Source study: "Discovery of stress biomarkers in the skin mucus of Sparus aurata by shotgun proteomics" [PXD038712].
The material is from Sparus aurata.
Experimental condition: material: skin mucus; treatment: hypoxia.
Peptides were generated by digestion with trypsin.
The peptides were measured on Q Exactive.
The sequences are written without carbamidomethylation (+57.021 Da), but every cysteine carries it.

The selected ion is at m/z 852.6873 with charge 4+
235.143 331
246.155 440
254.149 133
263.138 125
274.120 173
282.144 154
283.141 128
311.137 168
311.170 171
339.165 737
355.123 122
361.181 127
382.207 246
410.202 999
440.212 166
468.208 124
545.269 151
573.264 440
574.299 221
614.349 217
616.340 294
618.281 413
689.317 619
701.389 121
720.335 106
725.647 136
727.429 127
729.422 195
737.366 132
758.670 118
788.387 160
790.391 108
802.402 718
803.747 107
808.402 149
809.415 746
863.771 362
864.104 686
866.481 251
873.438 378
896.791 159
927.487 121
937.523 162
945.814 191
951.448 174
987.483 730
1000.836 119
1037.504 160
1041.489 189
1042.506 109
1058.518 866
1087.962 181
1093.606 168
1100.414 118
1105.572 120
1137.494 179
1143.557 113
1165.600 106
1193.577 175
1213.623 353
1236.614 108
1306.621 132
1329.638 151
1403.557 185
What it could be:
* (-17.03)-QLGGAYFVYPGASHNRFEHSIGVAHLAGELAR | 0.90
Mass error: +7.1 ppm; Share of listed intensity explained: 44%; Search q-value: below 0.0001; Residues whose order the peaks leave open: Q1-G3, P10-I21, G22-V23, A27-L30, A31-R32
Annotated peaks: 410.202 (b5), 809.415 (y23^3), 339.165 (b4), 864.104 (y24^3+i), 246.155 (y2), 573.264 (b6), 863.771 (y24^3), 1213.623 (y23^2), 616.340 (y6), 866.481 (y8), 382.207 (a5), 729.422 (y7), 945.814 (y26^3), 311.170 (a4), 1093.606 (y11), 937.523 (y9), 896.791 (y25^3), 282.144 (b3), 545.269 (a6), 254.149 (a3), 720.335 (b7)